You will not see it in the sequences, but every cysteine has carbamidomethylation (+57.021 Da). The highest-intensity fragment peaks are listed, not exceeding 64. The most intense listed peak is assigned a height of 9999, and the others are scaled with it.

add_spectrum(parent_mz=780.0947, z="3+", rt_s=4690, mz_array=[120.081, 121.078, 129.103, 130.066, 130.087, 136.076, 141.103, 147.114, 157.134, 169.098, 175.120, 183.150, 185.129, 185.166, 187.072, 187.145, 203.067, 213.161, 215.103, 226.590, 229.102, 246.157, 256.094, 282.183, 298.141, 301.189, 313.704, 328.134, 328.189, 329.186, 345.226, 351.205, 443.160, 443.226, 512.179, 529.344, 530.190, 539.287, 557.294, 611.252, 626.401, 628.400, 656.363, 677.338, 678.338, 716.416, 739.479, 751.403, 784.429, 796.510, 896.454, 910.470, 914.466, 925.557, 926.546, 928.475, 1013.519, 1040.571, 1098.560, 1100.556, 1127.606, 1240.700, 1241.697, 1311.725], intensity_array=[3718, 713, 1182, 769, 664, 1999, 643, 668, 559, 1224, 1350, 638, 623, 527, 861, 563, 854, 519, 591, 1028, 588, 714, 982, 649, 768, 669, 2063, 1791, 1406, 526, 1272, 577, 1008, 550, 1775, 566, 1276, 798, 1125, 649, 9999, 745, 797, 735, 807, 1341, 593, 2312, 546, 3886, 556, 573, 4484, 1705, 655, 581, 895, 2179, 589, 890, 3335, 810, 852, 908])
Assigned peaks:
- internal PA-CO, 141.103
- internal IA-CO, 157.134
- internal PA, 169.098
- y1, 175.120
- internal IA, 185.129
- internal IV-CO, 185.166
- internal EG, 187.072
- internal SD, 203.067
- internal IV, 213.161
- b2, 215.103
- y2, 246.157
- internal LPA, 282.183
- y6++, 313.704
- b3, 328.189
- y3, 345.226
- y5, 529.344
- b6-H2O, 539.287
- b6, 557.294
- y6, 626.401
- b7, 656.363
- y7, 739.479
- b9, 784.429
- y8, 796.510
- b11-H2O, 910.470
- y9, 925.557
- b11, 928.475
- y10, 1040.571
- y11, 1127.606
- y12, 1240.700
- y12 13C, 1241.697
- y13, 1311.725
Shortlist:
1. VDIASAVGASGVALSDEGLPAIVAR [almost certain]
Mods: none; Calculated monoisotopic mass: 2337.2540 Da; Precursor error: +3.5 ppm; Matched intensity: 54%; Bonds covered: 18 of 24; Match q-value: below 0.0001; Observed mass: 2337.262 Da

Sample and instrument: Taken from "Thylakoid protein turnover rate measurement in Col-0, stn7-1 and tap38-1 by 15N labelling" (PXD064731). Taxon: Arabidopsis thaliana. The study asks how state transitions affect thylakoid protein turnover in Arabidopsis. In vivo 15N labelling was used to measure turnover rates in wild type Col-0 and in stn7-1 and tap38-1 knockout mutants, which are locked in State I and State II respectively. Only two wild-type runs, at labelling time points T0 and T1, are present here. Sample details: strain: Col-0; genotype: wild type; treatment: 15N metabolic labelling. The peptides come from proteins digested with trypsin. Tandem mass spectra were obtained on Orbitrap Exploris 240 by means of HCD fragmentation.